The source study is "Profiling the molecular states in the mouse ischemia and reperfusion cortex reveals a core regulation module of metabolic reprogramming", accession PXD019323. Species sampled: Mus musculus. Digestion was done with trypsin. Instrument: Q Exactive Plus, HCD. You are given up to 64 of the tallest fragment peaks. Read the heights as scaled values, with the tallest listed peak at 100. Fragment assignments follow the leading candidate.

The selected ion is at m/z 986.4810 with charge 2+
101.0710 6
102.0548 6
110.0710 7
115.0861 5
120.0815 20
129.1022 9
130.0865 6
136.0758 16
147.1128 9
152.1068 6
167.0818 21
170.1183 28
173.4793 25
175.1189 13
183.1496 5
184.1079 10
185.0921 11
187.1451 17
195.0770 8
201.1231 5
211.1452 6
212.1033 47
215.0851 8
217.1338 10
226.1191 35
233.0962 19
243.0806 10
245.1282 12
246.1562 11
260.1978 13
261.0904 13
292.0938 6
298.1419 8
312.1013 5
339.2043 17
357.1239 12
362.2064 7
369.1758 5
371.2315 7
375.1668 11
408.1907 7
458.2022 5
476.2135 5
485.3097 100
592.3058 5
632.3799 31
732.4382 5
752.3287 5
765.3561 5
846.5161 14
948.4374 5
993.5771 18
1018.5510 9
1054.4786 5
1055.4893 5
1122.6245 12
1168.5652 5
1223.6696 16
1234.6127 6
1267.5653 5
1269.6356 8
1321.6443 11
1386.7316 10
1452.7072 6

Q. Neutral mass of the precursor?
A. The calculation (m/z − 1.00728) × 2 returns 1970.947 Da.

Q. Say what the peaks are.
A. y4 485.3097 | int(NP) 212.1033 | int(PQ) 226.1191 | y5 632.3799 | immonium F 120.0815 | a2 233.0962 | y7 993.5771 | int(PQI) 339.2043 | y9 1223.6696 | immonium Y 136.0758 | y6 846.5161 | b2 261.0904 | y2 260.1978 | int(FP) 245.1282 | y8 1122.6245 | b3-H2O 357.1239 | int(PNY) 375.1668 | b2-H2O 243.0806 | int(NP-CO) 184.1079 | int(FP-CO) 217.1338 | y10 1386.7316 | y1-H2O 129.1022 | y1 147.1128 | int(FK(+86.04)) 362.2064 | y3-NH3 371.2315 | y1-NH3 130.0865 | a1 102.0548 | immonium Q 101.0710 | int(PNYT) 476.2135 | int(PNYTEF) 752.3287

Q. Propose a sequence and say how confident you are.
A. EMNPNYTEFK(+86.04)FPQIK 90%